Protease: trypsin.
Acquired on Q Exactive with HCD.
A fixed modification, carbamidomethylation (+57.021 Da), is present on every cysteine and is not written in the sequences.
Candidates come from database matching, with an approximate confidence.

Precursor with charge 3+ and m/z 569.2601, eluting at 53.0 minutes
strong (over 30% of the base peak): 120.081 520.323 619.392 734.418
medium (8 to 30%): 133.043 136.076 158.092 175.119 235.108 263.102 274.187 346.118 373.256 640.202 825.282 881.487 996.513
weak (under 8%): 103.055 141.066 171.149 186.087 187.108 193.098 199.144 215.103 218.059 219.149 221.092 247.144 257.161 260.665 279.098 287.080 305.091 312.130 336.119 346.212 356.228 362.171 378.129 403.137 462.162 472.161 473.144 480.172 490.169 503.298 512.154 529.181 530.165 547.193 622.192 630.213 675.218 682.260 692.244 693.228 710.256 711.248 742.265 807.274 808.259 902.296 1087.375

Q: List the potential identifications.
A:
- NACGSGYDFDVFVVR, confident

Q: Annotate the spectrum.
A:
ion	m/z
imm F	120.081
imm C(cam)	133.043
imm Y	136.076
a2	158.092
internal VV-CO	171.149
y1	175.119
b2	186.087
internal DV-CO	187.108
internal GY-CO	193.098
internal VV	199.144
internal DV	215.103
internal CG	218.059
internal VF-CO	219.149
internal GY	221.092
internal DF-CO	235.108
internal VF	247.144
y2-NH3	257.161
y4^2+	260.665
internal DF	263.102
y2	274.187
internal YD	279.098
internal CGS-H2O	287.080
internal CGS	305.091
internal GYD	336.119
b3	346.118
internal VFV	346.212
y3-NH3	356.228
internal FDV	362.171
y3	373.256
internal DFD	378.129
b4	403.137
b5-H2O	472.161
b5-NH3	473.144
b5	490.169
y4-NH3	503.298
y4	520.323
b6-H2O	529.181
b6-NH3	530.165
b6	547.193
y5	619.392
a7	682.260
b7-H2O	692.244
b7-NH3	693.228
b7	710.256
y6	734.418
b8-H2O	807.274
b8-NH3	808.259
b8	825.282
y7	881.487
y8	996.513
b10	1087.375